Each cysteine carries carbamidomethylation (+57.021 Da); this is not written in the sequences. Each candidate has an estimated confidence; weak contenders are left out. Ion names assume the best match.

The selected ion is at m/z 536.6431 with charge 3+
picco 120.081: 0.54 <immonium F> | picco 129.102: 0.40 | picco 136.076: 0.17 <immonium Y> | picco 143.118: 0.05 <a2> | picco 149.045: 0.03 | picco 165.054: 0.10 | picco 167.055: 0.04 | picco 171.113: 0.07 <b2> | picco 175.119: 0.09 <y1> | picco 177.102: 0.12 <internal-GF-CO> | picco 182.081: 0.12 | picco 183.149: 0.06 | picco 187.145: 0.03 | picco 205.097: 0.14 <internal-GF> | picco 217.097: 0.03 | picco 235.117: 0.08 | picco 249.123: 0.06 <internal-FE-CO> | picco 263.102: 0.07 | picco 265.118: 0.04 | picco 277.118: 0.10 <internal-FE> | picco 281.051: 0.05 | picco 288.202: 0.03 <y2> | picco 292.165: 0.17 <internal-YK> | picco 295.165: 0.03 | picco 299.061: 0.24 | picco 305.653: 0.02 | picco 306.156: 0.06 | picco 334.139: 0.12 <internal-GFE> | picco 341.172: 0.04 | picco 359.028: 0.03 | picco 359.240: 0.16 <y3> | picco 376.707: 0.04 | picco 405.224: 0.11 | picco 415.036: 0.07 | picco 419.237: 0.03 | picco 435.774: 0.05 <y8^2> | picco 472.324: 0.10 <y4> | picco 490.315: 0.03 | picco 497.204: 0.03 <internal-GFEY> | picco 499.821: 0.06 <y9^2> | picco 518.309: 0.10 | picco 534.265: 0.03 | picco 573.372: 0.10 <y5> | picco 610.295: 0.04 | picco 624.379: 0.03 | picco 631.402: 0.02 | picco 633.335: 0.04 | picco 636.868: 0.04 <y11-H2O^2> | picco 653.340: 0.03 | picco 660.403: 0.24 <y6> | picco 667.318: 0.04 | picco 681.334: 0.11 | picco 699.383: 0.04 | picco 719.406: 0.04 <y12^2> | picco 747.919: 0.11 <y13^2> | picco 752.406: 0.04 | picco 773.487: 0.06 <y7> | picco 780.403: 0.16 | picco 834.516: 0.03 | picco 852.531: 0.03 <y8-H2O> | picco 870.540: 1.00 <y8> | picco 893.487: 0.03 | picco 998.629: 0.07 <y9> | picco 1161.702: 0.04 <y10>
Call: LGFEYKPISTIALR - 0.99
Chemical formula: C76H122N18O20
Intensity explained: 60%
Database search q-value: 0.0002
From protein: Uncharacterized protein (PBR_0146, D8DXW1)
Organism: Segatella baroniae
Order taken from the database: F3-E4

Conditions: The sample is from Segatella baroniae B14. Experimental condition: strain: B14; material: cells; medium: M2-B. The proteins were cleaved with trypsin. Fragmentation: HCD; instrument: Q Exactive HF.